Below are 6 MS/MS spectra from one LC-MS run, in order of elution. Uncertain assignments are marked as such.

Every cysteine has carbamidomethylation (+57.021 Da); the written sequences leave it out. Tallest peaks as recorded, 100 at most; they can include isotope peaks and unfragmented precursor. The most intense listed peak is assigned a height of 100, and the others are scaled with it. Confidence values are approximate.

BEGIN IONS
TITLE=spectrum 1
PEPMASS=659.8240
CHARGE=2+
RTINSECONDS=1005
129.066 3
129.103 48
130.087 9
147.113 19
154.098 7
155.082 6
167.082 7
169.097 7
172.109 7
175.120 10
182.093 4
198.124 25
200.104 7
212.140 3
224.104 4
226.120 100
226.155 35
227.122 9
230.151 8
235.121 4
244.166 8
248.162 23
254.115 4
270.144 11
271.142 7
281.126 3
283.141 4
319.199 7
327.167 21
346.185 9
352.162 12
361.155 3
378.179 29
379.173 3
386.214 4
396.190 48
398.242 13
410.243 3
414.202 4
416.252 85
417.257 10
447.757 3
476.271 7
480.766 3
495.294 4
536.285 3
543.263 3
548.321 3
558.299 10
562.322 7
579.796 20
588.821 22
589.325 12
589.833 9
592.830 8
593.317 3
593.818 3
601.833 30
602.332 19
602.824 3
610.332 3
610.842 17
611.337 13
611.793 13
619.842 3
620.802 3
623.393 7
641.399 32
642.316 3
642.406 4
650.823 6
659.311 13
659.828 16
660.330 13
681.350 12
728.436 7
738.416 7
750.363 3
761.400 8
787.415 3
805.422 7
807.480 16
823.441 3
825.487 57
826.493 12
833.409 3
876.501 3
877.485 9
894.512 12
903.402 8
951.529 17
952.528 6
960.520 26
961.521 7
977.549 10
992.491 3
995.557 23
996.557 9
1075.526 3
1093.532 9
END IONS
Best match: PQTS[+79.9663]PSPKPATK (98%)
Fragment annotation: 129.10 y1-H2O, 130.09 y1-NH3, 147.11 y1, 169.10 internal PA, 198.12 a2, 226.12 b2, 226.16 internal PK, 227.12 b2 iso1, 230.15 y2-H2O, 248.16 y2, 270.14 internal PAT, 319.20 y3, 327.17 b3, 396.19 b4-H3PO4, 398.24 y4-H2O, 410.24 internal PSPK, 416.25 y4, 417.26 y4 iso1, 447.76 y9-H3PO4^2+, 495.29 internal PKPAT, 610.84 p-H3PO4^2+, 611.34 p-H3PO4^2+ iso1, 623.39 y6-H2O, 641.40 y6, 642.41 y6 iso1, 650.82 p-H2O^2+, 659.83 p^2+, 660.33 p^2+ iso1, 728.44 y7, 805.42 b8-H3PO4, 807.48 y8-H2O, 825.49 y8, 826.49 y8 iso1, 894.51 y9-H3PO4, 903.40 b8, 992.49 y9, 995.56 y10-H3PO4, 996.56 y10-H3PO4 iso1, 1075.53 y10-H2O, 1093.53 y10

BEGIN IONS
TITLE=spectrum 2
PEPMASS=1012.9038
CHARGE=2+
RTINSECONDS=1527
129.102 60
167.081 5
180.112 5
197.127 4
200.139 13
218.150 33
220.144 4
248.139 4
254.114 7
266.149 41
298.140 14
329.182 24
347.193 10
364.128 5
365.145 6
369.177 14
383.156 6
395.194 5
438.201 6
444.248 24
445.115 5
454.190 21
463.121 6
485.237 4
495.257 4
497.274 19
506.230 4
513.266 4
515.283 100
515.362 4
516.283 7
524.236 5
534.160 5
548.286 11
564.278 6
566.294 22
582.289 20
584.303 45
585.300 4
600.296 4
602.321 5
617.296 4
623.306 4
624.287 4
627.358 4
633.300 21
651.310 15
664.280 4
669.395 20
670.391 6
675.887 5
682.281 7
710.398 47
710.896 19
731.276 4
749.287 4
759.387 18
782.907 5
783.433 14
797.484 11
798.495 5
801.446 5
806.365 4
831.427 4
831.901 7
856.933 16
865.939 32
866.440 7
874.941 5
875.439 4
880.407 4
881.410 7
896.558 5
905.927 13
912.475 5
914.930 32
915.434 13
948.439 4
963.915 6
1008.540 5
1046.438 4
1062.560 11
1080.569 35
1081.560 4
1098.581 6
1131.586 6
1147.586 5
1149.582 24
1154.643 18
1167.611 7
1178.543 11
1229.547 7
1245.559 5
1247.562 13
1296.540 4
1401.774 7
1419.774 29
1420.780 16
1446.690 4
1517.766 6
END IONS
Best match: S[+79.9663]PSEAKS[+79.9663]PAEAKS[+79.9663]PAEAK (99%)
Fragment annotation: 129.10 y1-H2O, 167.08 b2-H3PO4, 200.14 y2-H2O, 218.15 y2, 254.11 b3-H3PO4, 298.14 internal PAE, 329.18 y3-H2O, 347.19 y3, 369.18 internal PAEA, 383.16 b4-H3PO4, 454.19 b5-H3PO4, 463.12 b4-H2O, 497.27 y5-H2O, 513.27 internal PSEAK, 515.28 y5, 516.28 y5 iso1, 534.16 b5-H2O, 582.29 b6-H3PO4, 584.30 y6-H3PO4, 624.29 y12-H3PO4^2+, 682.28 y6, 749.29 b7-H3PO4, 783.43 y8-H3PO4, 880.41 y17-H3PO4^2+, 881.41 y8, 912.48 y9-H3PO4, 963.92 p-H3PO4^2+, 1080.57 y11-H3PO4, 1178.54 y11, 1245.56 b12-H3PO4, 1247.56 y12-H3PO4, 1446.69 y14-H3PO4

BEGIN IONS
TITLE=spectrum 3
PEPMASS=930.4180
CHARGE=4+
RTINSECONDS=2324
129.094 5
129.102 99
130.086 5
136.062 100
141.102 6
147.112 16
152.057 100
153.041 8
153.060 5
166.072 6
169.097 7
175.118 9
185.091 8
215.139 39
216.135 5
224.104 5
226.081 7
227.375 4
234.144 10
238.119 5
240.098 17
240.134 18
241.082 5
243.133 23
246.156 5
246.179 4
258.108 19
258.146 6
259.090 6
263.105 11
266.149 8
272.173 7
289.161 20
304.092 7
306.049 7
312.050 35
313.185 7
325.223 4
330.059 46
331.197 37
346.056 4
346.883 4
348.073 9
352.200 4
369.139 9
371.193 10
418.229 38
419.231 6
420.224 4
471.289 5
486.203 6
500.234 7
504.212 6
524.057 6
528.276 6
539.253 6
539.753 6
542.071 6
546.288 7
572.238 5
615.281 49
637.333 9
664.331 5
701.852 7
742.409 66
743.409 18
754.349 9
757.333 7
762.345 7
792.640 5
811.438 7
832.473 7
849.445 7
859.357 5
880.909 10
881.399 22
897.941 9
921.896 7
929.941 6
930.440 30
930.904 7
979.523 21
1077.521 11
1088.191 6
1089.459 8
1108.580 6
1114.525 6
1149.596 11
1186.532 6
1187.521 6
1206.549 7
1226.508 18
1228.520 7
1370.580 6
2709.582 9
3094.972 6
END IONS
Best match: LEQEQEGEKDIATEKPGS[+79.9663]PVKST[+79.9663]PAS[+79.9663]PVQSPSK (30%); alternatively LEQEQEGEKDIATEKPGS[+79.9663]PVKS[+79.9663]TPAS[+79.9663]PVQSPSK (25%); alternatively LEQEQEGEKDIATEKPGSPVKS[+79.9663]T[+79.9663]PAS[+79.9663]PVQSPSK (20%); alternatively another sequence or form (25%)
Localization is not certain.
Fragment annotation for the leading candidate: 129.10 y1-H2O, 130.09 y1-NH3, 147.11 y1, 215.14 a2, 216.14 y2-H2O, 234.14 y2, 243.13 b2, 313.19 y3-H2O, 325.22 internal PVK, 331.20 y3, 371.19 b3, 418.23 y4, 419.23 y4 iso1, 500.23 b4, 528.28 y5-H2O, 539.25 y10^2+, 539.75 y10^2+ iso1, 546.29 y5, 742.41 y7, 743.41 y7 iso1, 757.33 b6, 811.44 y8-H3PO4, 881.40 b23^3+, 979.52 y10-H3PO4, 1186.53 b10

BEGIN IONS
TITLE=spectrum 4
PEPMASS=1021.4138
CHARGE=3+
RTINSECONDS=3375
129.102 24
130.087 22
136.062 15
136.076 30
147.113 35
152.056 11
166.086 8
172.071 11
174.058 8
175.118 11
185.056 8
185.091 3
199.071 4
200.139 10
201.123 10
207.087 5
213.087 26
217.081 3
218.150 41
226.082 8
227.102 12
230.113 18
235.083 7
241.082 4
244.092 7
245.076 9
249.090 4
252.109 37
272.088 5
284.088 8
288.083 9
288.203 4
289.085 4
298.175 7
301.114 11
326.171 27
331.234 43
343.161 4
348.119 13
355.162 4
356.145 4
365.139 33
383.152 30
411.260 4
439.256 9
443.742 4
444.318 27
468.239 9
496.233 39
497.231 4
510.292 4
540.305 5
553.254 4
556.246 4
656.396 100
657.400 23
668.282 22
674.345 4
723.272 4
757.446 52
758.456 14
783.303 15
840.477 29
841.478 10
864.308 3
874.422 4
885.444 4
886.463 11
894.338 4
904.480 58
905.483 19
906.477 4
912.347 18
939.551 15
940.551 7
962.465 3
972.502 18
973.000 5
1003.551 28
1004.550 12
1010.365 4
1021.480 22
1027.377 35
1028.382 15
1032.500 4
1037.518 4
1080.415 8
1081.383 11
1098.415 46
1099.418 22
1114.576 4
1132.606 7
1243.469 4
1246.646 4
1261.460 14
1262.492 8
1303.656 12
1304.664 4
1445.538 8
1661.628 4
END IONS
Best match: HNMIGDDEDAYS[+79.9663]DSEGNEVM[+15.9949]TPDILAK (65%); alternatively HNMIGDDEDAYSDS[+79.9663]EGNEVM[+15.9949]TPDILAK (30%)
Localization is not certain.
Fragment annotation for the leading candidate: 129.10 y1-H2O, 130.09 y1-NH3, 136.08 imm(Y), 147.11 y1, 172.07 internal GN, 185.09 internal PD-CO, 199.07 internal SE-H2O, 200.14 y2-H2O, 201.12 y2-NH3, 213.09 internal PD, 217.08 internal SE, 218.15 y2, 226.08 internal NE-H2O, 235.08 b2-NH3, 244.09 internal NE, 245.08 internal DE, 249.09 internal M[+15.9949]T, 252.11 b2, 288.08 internal GDD, 289.09 internal GDD iso1, 301.11 internal EGN, 326.17 internal PDI, 331.23 y3, 343.16 internal NEV, 365.14 b3-H2O, 383.15 b3, 439.26 internal PDIL, 443.74 y8-H2O^2+, 444.32 y4, 468.24 a4, 496.23 b4, 510.29 internal PDILA, 553.25 b5, 656.40 y6, 657.40 y6 iso1, 668.28 b6, 723.27 b13-H3PO4^2+, 757.45 y7, 783.30 b7, 840.48 y8-CH4SO, 841.48 y8-CH4SO iso1, 886.46 y8-H2O, 894.34 b8-H2O, 904.48 y8, 905.48 y8 iso1, 912.35 b8, 939.55 y9-CH4SO, 940.55 y9-CH4SO iso1, 1003.55 y9, 1004.55 y9 iso1, 1027.38 b9, 1028.38 b9 iso1, 1081.38 b10-NH3, 1098.42 b10, 1099.42 b10 iso1, 1114.58 y10-H2O, 1243.47 b11-H2O, 1303.66 y12, 1304.66 y12 iso1, 1445.54 b13-H3PO4

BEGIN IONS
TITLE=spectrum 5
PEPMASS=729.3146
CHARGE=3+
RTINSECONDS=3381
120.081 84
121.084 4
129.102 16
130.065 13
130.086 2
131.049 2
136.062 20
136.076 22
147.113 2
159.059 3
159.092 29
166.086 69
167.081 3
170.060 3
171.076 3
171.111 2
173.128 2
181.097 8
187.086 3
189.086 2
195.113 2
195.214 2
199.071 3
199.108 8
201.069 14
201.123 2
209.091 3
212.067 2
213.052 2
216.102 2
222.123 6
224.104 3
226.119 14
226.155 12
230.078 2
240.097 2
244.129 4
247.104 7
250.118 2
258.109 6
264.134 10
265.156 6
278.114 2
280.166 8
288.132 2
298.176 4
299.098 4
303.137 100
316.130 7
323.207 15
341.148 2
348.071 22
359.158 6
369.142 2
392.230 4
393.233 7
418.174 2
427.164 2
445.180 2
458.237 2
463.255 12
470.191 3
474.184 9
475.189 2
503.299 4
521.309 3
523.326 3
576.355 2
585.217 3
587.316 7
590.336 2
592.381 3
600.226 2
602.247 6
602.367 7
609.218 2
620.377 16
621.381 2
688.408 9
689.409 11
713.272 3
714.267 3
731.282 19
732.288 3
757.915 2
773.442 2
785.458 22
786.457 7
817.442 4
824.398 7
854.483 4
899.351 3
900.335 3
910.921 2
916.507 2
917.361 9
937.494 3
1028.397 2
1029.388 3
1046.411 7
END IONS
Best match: DKDDQEWESTS[+79.9663]PPKPTVF (75%); alternatively DKDDQEWES[+79.9663]TSPPKPTVF (15%); alternatively DKDDQEWEST[+79.9663]SPPKPTVF (10%)
Localization is not certain.
Fragment annotation for the leading candidate: 120.08 imm(F), 121.08 imm(F) iso1, 159.09 imm(W), 166.09 y1, 171.08 b3-H2O^2+, 171.11 internal PT-CO, 173.13 internal TV-CO, 181.10 internal PT-H2O, 189.09 internal ST, 195.11 internal PP, 199.11 internal PT, 201.12 internal TV, 226.12 b2-H2O, 226.16 internal PK, 240.10 internal QE-H2O, 244.13 b2, 258.11 internal QE, 265.16 y2, 280.17 internal PTV-H2O, 298.18 internal PTV, 316.13 internal EW, 323.21 internal PPK, 341.15 b3-H2O, 359.16 b3, 393.23 y7^2+, 463.26 y4, 474.18 b4, 475.19 b4 iso1, 521.31 internal PPKPT, 523.33 internal PKPTV, 585.22 b5-NH3, 602.25 b5, 620.38 internal PPKPTV, 621.38 internal PPKPTV iso1, 688.41 y6, 713.27 b6-H2O, 714.27 b6-NH3, 731.28 b6, 732.29 b6 iso1, 785.46 y7, 786.46 y7 iso1, 854.48 y8-H3PO4, 899.35 b7-H2O, 900.34 b7-NH3, 917.36 b7, 1028.40 b8-H2O, 1029.39 b8-NH3, 1046.41 b8

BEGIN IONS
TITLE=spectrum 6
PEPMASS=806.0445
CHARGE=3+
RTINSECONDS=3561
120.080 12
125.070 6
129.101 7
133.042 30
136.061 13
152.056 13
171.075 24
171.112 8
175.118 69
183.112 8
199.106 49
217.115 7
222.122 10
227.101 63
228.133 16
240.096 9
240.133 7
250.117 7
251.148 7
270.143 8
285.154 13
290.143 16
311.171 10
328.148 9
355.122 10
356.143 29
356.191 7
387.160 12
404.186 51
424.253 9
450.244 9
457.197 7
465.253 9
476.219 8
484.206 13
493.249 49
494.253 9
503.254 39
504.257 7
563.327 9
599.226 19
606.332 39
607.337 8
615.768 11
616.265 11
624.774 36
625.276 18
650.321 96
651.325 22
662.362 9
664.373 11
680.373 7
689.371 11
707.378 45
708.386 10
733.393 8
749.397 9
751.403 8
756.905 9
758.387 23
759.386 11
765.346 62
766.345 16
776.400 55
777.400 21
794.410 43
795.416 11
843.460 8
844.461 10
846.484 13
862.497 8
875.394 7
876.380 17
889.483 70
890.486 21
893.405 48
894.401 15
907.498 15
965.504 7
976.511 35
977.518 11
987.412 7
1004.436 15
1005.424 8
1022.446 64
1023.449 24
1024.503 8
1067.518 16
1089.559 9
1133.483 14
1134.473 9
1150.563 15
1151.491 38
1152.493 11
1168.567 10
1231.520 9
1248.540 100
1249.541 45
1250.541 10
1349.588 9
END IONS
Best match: [+43.0058]-ALGAHLTSICTPEEQDFVNDR (85%); alternatively another sequence or form (15%)
Fragment annotation: 120.08 imm(F), 133.04 imm(C(cam)), 171.11 internal LG, 175.12 y1, 199.11 internal TP, 227.10 internal PE, 228.13 b2, 251.15 internal HL, 285.15 b3, 290.14 y2, 328.15 internal TPE, 356.14 internal PEE, 356.19 b4, 387.16 y3-NH3, 404.19 y3, 465.25 a5, 493.25 b5, 494.25 b5 iso1, 503.25 y4, 504.26 y4 iso1, 599.23 internal PEEQD, 606.33 b6, 607.34 b6 iso1, 615.77 y10-H2O^2+, 616.27 y10-H2O^2+ iso1, 624.77 y10^2+, 625.28 y10^2+ iso1, 650.32 y5, 651.33 y5 iso1, 689.37 b7-H2O, 707.38 b7, 708.39 b7 iso1, 765.35 y6, 766.35 y6 iso1, 776.40 b8-H2O, 777.40 b8-H2O iso1, 794.41 b8, 795.42 b8 iso1, 875.39 y7-H2O, 876.38 y7-NH3, 889.48 b9-H2O, 890.49 b9-H2O iso1, 893.41 y7, 894.40 y7 iso1, 907.50 b9, 1004.44 y8-H2O, 1005.42 y8-NH3, 1022.45 y8, 1023.45 y8 iso1, 1067.52 b10, 1133.48 y9-H2O, 1150.56 b11-H2O, 1151.49 y9, 1152.49 y9 iso1, 1168.57 b11, 1231.52 y10-NH3, 1248.54 y10, 1249.54 y10 iso1, 1250.54 y10 iso2, 1349.59 y11

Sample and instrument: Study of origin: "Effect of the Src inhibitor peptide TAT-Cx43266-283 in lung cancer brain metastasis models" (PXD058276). The sample was prepared from Mus musculus. The study tests whether the Src inhibitor peptide TAT-Cx43266-283 acts against lung cancer brain metastasis, using cancer stem cells from the murine LLC lung cancer line in vitro and as intracranial implants in immunocompetent mice. Phosphoproteomics of cells or brain tumour tissue was used to find signalling pathways changed by the peptide. Lysis in 8 M urea/HEPES with phosphatase inhibitors, reduction with DTT, alkylation with iodoacetamide, immobilized trypsin digestion, AssayMAP Bravo desalting and TiO2 phosphopeptide enrichment; LC-MS/MS on a Q Exactive. Conditions of this sample: extract: phosphopeptides (titanium dioxide enrichment). Protein digestion was performed with trypsin. Acquired on Q Exactive.